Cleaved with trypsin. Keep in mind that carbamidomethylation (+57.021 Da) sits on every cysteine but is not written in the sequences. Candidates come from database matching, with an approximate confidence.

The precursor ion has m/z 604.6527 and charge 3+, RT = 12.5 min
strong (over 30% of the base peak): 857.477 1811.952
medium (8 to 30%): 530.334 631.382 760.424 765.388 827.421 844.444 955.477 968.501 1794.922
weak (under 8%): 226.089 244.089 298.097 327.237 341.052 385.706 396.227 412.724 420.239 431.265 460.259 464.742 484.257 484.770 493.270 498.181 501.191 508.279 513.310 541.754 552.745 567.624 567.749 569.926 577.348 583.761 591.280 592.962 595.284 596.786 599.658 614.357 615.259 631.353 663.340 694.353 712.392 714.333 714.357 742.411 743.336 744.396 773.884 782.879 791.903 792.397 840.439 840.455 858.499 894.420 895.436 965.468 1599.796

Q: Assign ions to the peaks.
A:
y3 +QKR: 431.265
y4 +V: 530.334
y5 +T: 631.382
y6 +E: 760.424
y7 +P: 857.477
y8^2+ +Q: 493.270
y13: 1599.796
b6: 712.392
b7 +D: 827.421
b8 +Q: 955.477
y4-NH3: 513.310
y5-NH3: 614.357
y6-H2O: 742.411
y7-NH3: 840.455
y7-H2O^2+: 420.239
y8-NH3: 968.501
parent: 1811.952

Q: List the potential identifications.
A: LVLRDDDQPETVQKR
Match probability: 0.99